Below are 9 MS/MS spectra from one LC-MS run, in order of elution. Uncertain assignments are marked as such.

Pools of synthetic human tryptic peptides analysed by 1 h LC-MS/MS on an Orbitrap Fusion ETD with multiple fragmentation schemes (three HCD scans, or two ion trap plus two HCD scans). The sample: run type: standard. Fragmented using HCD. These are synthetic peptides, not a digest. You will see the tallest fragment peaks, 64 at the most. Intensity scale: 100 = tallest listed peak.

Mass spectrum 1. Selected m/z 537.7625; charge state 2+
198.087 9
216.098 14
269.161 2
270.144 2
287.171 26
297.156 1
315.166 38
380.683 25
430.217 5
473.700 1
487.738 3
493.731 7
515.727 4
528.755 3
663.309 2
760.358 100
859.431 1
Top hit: GSAVPSDSQAR (90%)
Calculated monoisotopic mass: 1073.5102 Da | Precursor error: +0.3 ppm | Observed mass: 1073.510 Da | Residues whose order the peaks leave open: G1-A3, S6-R11
Explained peaks:
663.309	y6+
760.358	y7+
380.683	y7++
859.431	y8+
430.217	y8++
216.098	b3+
315.166	b4+
198.087	b3-H2O+
297.156	b4-H2O+
287.171	a4+
528.755	precursor-H2O++

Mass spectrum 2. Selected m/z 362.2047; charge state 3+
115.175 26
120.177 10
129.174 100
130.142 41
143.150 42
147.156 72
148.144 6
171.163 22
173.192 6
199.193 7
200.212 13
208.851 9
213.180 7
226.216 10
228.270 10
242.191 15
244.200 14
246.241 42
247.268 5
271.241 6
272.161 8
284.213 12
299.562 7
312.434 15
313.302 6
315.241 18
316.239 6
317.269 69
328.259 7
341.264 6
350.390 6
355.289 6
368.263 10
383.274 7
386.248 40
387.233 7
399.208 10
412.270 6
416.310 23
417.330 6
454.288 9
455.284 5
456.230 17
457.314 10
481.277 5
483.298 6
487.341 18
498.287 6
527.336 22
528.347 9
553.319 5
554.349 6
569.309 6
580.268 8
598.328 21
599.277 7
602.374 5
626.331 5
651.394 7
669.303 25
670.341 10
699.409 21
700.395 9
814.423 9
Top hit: AAKDPDAVAVK (60%)
Observed mass: 1083.592 Da
Explained peaks:
699.409	y7+
814.423	y8+
399.208	y8-NH3++
498.287	y10-H2O++
580.268	b6-H2O+

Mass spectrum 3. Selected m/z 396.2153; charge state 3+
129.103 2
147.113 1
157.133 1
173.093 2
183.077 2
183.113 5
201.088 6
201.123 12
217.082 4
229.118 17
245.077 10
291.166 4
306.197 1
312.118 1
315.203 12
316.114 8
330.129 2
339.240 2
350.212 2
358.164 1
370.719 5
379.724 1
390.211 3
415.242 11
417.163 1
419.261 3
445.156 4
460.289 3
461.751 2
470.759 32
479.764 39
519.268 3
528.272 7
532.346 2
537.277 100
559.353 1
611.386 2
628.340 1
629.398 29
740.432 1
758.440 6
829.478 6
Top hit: LDEAEPLKSGK (99%)
Calculated monoisotopic mass: 1185.6241 Da | Precursor error: -0.0 ppm | Observed mass: 1185.624 Da | Residues whose order the peaks leave open: S9-G10
Explained peaks:
147.113	y1+
291.166	y3+
419.261	y4+
532.346	y5+
629.398	y6+
315.203	y6++
758.440	y7+
379.724	y7++
829.478	y8+
415.242	y8++
479.764	y9++
537.277	y10++
229.118	b2+
358.164	b3+
129.103	y1-H2O+
611.386	y6-H2O+
306.197	y6-H2O++
740.432	y7-H2O+
370.719	y7-H2O++
470.759	y9-H2O++
528.272	y10-H2O++
201.123	a2+
390.211	precursor-H2O+++
173.093	internal EA-CO
183.077	internal EA-H2O
201.088	internal EA
217.082	internal DE-CO
245.077	internal DE
312.118	internal EAE-H2O
316.114	internal DEA
330.129	internal EAE
339.240	internal PLK
445.156	internal DEAE

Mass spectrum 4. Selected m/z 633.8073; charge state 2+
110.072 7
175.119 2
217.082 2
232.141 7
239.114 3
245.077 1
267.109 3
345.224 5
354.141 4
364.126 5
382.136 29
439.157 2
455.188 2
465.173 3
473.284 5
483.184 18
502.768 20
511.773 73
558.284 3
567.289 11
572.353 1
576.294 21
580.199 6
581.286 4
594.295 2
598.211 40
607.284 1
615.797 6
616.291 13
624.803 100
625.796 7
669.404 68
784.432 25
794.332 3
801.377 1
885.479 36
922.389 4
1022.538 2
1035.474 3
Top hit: DEHTDPVQIGR (99%)
Calculated monoisotopic mass: 1265.6000 Da | Precursor error: +0.0 ppm | Observed mass: 1265.600 Da | Residues whose order the peaks leave open: none
Explained peaks:
175.119	y1+
232.141	y2+
345.224	y3+
473.284	y4+
572.353	y5+
669.404	y6+
784.432	y7+
885.479	y8+
1022.538	y9+
511.773	y9++
576.294	y10++
245.077	b2+
382.136	b3+
483.184	b4+
598.211	b5+
794.332	b7+
922.389	b8+
1035.474	b9+
502.768	y9-H2O++
567.289	y10-H2O++
364.126	b3-H2O+
465.173	b4-H2O+
580.199	b5-H2O+
217.082	a2+
354.141	a3+
455.188	a4+
624.803	precursor-H2O++
239.114	internal HT
267.109	internal EH
110.072	imm(H)

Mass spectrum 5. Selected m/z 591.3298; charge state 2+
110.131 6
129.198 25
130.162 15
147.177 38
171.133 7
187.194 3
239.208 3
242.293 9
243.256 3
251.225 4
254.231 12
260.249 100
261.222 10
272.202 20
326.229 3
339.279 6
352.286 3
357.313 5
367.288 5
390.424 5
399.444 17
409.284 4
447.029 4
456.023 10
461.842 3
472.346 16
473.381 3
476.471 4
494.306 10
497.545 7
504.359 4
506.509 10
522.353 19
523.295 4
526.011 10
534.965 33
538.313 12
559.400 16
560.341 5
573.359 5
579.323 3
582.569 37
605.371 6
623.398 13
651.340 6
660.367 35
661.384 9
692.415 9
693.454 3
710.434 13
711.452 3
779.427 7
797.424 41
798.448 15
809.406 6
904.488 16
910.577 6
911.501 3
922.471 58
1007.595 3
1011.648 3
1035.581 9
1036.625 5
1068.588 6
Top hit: IGTLHTSPDLK (90%)
Calculated monoisotopic mass: 1180.6452 Da | Precursor error: -0.1 ppm | Observed mass: 1180.645 Da | Residues whose order the peaks leave open: G2-L4, T6-D9, L10-K11
Explained peaks:
660.367	y6+
797.424	y7+
1068.588	y10+
922.471	b9+

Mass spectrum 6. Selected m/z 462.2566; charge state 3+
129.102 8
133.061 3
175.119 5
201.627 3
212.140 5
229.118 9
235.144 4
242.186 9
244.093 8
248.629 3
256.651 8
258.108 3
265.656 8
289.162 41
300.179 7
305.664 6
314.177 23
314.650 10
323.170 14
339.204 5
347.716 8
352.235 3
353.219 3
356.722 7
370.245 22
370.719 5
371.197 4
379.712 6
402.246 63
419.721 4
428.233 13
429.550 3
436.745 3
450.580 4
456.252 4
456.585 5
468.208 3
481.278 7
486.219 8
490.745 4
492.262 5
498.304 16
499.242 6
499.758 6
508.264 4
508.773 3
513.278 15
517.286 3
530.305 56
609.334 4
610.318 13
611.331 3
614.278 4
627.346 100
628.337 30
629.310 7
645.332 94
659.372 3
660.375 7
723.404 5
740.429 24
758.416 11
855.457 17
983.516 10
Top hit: KLQQELDQLNR (99%)
Calculated monoisotopic mass: 1383.7470 Da | Precursor error: +0.7 ppm | Observed mass: 1383.748 Da | Residues whose order the peaks leave open: K1-L2
Explained peaks:
175.119	y1+
289.162	y2+
402.246	y3+
201.627	y3++
530.305	y4+
265.656	y4++
645.332	y5+
323.170	y5++
758.416	y6+
379.712	y6++
508.264	y8++
242.186	b2+
370.245	b3+
498.304	b4+
627.346	b5+
314.177	b5++
740.429	b6+
370.719	b6++
855.457	b7+
428.233	b7++
983.516	b8+
492.262	b8++
513.278	y4-NH3+
371.197	y6-NH3++
352.235	b3-H2O+
353.219	b3-NH3+
481.278	b4-NH3+
609.334	b5-H2O+
610.318	b5-NH3+
305.664	b5-NH3++
723.404	b6-NH3+
419.721	b7-NH3++
456.252	precursor-H2O+++
456.585	precursor-NH3+++
229.118	internal LD
244.093	internal DQ
258.108	internal QE
486.219	internal QELD

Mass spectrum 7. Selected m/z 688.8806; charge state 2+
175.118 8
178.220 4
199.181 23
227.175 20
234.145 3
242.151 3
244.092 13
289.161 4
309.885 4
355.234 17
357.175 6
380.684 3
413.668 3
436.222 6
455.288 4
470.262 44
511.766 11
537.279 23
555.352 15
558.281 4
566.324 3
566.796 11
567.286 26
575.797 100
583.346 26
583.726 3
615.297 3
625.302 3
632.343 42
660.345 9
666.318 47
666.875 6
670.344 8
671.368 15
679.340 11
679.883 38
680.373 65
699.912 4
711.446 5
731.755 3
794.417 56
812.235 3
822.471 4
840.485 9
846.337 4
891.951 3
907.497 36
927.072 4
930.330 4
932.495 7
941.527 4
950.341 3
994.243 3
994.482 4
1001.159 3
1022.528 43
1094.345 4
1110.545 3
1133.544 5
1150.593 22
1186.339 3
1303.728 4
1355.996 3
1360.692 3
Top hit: LLQDIKETFNR (99%)
Calculated monoisotopic mass: 1375.7460 Da | Precursor error: +0.5 ppm | Observed mass: 1375.747 Da | Residues whose order the peaks leave open: none
Explained peaks:
175.118	y1+
289.161	y2+
537.279	y4+
666.318	y5+
794.417	y6+
907.497	y7+
1022.528	y8+
511.766	y8++
1150.593	y9+
575.797	y9++
632.343	y10++
227.175	b2+
355.234	b3+
470.262	b4+
583.346	b5+
711.446	b6+
840.485	b7+
941.527	b8+
1133.544	y9-NH3+
566.796	y9-H2O++
567.286	y9-NH3++
566.324	b5-NH3+
822.471	b7-H2O+
199.181	a2+
555.352	a5+
679.883	precursor-H2O++
680.373	precursor-NH3++
242.151	internal LQ
244.092	internal QD
357.175	internal LQD

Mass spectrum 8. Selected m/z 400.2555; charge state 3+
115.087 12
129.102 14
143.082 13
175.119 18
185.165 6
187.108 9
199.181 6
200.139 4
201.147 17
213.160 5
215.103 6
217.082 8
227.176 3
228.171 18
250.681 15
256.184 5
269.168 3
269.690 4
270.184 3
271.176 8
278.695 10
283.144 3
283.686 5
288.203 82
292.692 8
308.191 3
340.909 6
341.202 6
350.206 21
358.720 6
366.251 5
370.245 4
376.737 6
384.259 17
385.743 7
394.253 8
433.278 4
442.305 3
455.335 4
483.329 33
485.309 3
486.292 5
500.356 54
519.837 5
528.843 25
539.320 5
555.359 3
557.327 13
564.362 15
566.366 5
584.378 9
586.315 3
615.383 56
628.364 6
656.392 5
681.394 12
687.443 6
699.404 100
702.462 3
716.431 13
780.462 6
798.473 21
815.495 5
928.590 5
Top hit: AAKIVTDVLLR (99%)
Calculated monoisotopic mass: 1197.7445 Da | Precursor error: +0.1 ppm | Observed mass: 1197.745 Da | Residues whose order the peaks leave open: none
Explained peaks:
175.119	y1+
288.203	y2+
201.147	y3++
500.356	y4+
250.681	y4++
615.383	y5+
308.191	y5++
716.431	y6+
358.720	y6++
815.495	y7+
928.590	y8+
528.843	y9++
564.362	y10++
143.082	b2+
271.176	b3+
384.259	b4+
483.329	b5+
584.378	b6+
292.692	b6++
699.404	b7+
350.206	b7++
798.473	b8+
519.837	y9-H2O++
555.359	y10-H2O++
366.251	b4-H2O+
566.366	b6-H2O+
283.686	b6-H2O++
681.394	b7-H2O+
341.202	b7-H2O++
780.462	b8-H2O+
115.087	a2+
455.335	a5+
394.253	precursor-H2O+++
185.165	internal IV-CO
187.108	internal DV-CO
199.181	internal LL-CO
200.139	internal AK
213.160	internal IV
215.103	internal DV
217.082	internal TD
227.176	internal LL
442.305	internal KIVT

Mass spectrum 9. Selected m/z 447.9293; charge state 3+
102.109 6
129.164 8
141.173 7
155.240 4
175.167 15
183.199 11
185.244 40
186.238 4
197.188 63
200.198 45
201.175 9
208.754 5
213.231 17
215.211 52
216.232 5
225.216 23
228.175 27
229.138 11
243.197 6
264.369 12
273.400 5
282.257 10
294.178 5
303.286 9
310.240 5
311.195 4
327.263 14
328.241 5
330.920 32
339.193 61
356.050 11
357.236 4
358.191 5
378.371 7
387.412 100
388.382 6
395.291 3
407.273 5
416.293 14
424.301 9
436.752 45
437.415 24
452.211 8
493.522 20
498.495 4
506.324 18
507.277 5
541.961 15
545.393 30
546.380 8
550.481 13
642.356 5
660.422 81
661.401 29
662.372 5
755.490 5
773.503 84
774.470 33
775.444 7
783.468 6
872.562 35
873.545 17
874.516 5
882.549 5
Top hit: ELNLVLDEIKR (60%)
Observed mass: 1340.766 Da
Explained peaks:
416.293	y3+
642.356	y5-H2O+